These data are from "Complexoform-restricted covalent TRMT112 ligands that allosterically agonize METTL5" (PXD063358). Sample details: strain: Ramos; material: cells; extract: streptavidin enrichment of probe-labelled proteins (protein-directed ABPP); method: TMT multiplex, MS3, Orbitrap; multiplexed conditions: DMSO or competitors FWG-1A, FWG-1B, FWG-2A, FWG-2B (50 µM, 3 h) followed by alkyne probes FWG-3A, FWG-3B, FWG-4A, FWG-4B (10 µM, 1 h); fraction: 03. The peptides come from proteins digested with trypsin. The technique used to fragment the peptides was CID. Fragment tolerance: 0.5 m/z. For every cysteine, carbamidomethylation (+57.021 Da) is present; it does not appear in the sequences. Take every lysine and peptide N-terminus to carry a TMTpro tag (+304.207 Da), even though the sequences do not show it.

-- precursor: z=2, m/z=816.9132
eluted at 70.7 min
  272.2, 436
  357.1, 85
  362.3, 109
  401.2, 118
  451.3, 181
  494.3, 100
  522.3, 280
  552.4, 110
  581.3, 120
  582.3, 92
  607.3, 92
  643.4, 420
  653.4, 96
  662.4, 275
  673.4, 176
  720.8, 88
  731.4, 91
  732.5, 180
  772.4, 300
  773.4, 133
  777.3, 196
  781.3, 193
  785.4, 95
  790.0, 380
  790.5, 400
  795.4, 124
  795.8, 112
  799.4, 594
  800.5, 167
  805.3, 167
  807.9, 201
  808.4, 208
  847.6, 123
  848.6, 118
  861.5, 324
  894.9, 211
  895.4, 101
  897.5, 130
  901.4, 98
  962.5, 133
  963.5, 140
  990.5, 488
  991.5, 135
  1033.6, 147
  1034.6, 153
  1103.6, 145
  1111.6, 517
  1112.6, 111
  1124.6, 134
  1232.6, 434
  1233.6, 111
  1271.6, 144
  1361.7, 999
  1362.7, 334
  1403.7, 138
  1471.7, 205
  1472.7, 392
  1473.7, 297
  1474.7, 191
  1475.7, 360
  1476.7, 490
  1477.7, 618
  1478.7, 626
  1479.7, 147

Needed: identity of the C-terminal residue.
Arginine (R)

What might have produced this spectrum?
- GCPLEELEEPR	0.99

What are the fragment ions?
b9 1361.7 | y9 1111.6 | b6 990.5 | y2 272.2 | b8 1232.6 | y5 643.4 | b9 isotope 1362.7 | b5 861.5 | y6 772.4 | b2 522.3 | precursor-H2O 2+ 807.9 | y7 2+ 451.3 | b4 732.5 | b7 1103.6 | y10 1271.6 | b6 isotope 991.5 | a6 962.5 | y6 isotope 773.4 | y3 401.2 | b8 isotope 1233.6 | y9 isotope 1112.6 | b1 362.3 | a2 494.3 | y7 901.4

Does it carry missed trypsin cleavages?
There are none.